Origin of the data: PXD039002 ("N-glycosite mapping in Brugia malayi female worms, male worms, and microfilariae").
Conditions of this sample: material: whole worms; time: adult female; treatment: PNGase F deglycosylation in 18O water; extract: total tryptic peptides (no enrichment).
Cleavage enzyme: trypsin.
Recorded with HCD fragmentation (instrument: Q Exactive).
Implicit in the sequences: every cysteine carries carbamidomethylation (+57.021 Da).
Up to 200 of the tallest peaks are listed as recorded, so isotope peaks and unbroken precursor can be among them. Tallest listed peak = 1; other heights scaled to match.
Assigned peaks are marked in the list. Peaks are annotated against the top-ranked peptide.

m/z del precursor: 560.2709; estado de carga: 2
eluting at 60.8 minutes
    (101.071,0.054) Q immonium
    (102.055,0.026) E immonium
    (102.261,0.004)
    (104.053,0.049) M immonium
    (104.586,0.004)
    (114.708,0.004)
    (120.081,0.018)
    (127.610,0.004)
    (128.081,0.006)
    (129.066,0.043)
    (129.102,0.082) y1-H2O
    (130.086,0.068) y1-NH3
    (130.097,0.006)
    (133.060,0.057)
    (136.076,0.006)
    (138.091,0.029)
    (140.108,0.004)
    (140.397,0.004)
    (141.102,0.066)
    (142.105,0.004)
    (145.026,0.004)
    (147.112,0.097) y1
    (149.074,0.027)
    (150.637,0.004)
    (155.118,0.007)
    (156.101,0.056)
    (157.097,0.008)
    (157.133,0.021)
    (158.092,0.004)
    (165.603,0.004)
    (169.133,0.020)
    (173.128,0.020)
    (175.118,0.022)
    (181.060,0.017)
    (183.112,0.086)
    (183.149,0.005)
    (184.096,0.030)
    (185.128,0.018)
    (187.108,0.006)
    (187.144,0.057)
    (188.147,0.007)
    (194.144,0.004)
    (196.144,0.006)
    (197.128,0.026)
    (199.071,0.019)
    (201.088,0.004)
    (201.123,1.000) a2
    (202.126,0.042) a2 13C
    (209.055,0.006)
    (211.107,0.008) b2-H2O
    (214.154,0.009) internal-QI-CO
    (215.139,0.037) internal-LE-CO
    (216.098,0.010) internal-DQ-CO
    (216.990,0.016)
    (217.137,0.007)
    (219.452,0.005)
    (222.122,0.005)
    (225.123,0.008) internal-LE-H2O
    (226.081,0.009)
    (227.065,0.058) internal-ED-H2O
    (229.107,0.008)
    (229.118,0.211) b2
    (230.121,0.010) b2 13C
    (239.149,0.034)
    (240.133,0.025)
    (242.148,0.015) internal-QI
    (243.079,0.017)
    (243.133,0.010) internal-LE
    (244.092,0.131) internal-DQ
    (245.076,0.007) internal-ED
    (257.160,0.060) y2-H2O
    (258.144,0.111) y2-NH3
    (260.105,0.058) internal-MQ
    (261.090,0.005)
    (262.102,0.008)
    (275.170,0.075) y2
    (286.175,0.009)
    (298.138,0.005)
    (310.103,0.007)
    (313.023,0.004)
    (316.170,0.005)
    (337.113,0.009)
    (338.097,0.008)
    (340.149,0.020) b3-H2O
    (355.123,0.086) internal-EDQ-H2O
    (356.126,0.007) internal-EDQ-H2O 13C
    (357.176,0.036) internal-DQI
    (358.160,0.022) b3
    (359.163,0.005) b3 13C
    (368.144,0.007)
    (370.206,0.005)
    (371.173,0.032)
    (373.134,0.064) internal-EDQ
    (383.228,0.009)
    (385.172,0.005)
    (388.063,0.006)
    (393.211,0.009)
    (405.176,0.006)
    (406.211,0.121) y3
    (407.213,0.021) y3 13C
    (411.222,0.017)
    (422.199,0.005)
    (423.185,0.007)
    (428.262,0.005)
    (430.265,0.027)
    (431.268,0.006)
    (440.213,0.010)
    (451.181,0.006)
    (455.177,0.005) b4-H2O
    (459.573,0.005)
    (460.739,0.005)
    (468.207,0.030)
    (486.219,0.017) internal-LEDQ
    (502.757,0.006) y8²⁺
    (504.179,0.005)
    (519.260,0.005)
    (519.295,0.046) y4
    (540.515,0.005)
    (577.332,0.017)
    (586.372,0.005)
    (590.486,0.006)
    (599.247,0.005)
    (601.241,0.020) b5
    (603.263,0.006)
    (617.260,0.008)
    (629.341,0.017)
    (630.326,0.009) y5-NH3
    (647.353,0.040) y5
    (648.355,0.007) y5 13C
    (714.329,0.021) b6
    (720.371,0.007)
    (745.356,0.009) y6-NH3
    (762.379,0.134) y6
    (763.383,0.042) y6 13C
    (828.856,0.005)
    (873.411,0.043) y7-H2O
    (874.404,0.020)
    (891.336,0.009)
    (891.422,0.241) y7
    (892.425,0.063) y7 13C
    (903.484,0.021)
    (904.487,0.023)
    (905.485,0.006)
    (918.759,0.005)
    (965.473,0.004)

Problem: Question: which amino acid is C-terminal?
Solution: K (lysine).

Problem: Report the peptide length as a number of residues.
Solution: Its length is 9 residues.

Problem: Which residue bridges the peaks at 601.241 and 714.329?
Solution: With a residue mass of 113.084, leucine or isoleucine (L/I) matches the gap of 113.088.

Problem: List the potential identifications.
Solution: DLEDQIMQK 99%

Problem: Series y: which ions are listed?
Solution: y1, y2, y3, y4, y5, y6, y7 and y8.

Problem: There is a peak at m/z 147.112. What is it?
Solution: m/z 147.112 is due to y1, that is, the last residue (K), charge 1+.